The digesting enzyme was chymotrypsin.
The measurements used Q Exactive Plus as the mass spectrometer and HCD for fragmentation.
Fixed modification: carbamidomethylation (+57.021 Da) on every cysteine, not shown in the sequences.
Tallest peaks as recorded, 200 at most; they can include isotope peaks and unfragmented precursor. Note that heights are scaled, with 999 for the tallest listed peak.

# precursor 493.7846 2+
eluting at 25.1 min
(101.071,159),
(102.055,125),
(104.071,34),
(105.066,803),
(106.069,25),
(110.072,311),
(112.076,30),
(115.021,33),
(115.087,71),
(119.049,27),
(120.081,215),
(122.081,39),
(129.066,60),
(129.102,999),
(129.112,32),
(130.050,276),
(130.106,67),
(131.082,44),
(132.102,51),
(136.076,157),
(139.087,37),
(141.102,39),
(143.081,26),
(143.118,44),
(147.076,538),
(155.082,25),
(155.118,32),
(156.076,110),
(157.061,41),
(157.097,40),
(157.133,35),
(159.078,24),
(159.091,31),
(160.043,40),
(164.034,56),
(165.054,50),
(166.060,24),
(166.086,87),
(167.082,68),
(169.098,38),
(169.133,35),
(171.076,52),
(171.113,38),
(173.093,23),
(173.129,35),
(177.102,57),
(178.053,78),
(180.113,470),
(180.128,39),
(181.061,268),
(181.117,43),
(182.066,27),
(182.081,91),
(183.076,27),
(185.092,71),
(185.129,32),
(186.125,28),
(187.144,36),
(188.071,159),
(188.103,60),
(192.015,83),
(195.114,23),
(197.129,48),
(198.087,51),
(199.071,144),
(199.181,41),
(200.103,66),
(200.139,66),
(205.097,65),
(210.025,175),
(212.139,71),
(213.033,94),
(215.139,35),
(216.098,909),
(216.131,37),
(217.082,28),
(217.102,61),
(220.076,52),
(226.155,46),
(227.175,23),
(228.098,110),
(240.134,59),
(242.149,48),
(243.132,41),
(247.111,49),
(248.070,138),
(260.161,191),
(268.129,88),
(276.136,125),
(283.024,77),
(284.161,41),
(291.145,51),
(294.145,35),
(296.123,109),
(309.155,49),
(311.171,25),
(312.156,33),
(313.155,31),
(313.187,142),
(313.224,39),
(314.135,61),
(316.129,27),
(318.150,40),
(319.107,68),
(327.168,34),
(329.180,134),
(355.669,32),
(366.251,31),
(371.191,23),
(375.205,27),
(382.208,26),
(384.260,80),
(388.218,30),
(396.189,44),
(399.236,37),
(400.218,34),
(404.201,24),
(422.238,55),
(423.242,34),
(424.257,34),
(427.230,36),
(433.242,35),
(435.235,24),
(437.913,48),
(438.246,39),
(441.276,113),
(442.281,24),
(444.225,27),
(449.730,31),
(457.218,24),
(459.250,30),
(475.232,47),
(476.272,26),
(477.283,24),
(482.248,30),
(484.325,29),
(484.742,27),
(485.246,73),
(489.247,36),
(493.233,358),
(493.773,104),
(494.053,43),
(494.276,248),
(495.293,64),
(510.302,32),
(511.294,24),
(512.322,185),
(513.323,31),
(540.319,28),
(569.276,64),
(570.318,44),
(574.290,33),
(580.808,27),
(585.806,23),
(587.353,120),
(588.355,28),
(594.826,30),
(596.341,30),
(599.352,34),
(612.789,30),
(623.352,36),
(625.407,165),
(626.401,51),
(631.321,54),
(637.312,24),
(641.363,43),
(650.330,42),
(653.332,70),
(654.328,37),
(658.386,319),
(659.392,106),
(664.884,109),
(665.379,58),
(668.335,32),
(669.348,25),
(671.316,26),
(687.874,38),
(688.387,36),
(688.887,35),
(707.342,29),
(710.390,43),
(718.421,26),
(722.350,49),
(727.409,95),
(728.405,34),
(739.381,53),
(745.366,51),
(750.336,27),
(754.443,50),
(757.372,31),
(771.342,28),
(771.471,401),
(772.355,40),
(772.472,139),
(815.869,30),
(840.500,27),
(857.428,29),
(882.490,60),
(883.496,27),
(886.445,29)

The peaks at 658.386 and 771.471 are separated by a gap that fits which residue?
A difference of 113.085 is observed; it matches leucine or isoleucine (L/I), residue mass 113.084.

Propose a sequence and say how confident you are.
SQLAKAQLQ
Chance of being right: 99%
Alternatives: none in contention

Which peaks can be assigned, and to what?
101.071 → imm. Q
129.066 → y1-H2O
130.050 → y1-NH3
147.076 → y1
188.103 → a2
198.087 → b2-H2O
199.071 → b2-NH3
216.098 → b2
217.102 → b2 13C
242.149 → y2-H2O
243.132 → y2-NH3
260.161 → y2
311.171 → b3-H2O
312.156 → b3-NH3
313.187 → int QLA
313.224 → int LAK
329.180 → b3
371.191 → y3-NH3
382.208 → b4-H2O
384.260 → int LAKA
388.218 → y3
399.236 → int AKAQ
400.218 → b4
510.302 → b5-H2O
587.353 → y5
588.355 → y5 13C
599.352 → b6
641.363 → y6-NH3
658.386 → y6
659.392 → y6 13C
727.409 → b7
754.443 → y7-NH3
771.471 → y7
772.472 → y7 13C
840.500 → b8

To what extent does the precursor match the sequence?
Since the calculated m/z is 493.7851, the error works out to -1.0 ppm.